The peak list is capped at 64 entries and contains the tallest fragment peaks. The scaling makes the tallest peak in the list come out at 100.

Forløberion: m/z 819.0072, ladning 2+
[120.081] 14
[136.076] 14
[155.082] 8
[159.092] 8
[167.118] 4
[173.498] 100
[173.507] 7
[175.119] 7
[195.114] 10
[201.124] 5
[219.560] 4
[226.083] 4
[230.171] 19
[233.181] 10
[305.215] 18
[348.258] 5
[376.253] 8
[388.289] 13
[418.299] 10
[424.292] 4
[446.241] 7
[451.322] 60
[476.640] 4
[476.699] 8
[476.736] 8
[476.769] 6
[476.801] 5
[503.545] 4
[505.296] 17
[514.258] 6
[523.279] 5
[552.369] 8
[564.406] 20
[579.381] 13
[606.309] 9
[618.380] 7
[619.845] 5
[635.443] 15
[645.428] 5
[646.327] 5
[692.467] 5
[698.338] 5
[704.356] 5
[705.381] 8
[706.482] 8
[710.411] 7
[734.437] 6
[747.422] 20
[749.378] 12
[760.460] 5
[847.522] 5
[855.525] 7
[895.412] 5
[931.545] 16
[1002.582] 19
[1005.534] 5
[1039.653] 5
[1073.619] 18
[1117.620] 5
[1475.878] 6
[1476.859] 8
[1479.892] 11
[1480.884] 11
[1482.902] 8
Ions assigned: 451.322 y1 +K(tmtpro); 564.406 y2 +L; 635.443 y3 +A; 706.482 y4 +A; 376.253 b1 +(tmtpro)-A; 505.296 b2 +E; 618.380 b3 +I; 747.422 b4 +E; 931.545 b6 +AL; 1002.582 b7 +A; 1073.619 b8 +A; 348.258 a1; 305.215 tag ion
Proposed sequence: (tmtpro)-AEIEALAALK(tmtpro)
Probability: 99%
Chemical formula: C62[13C]14H131N13[15N]4O21
Calculated monoisotopic mass: 1636.0057 Da
Explained intensity: 33%
Taxon: Mus musculus
Order taken from the database: A5-L6

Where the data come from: The origin of the sample is Mus musculus. Digest: trypsin. The fragmentation method was HCD, and the measurements were made on Orbitrap Fusion.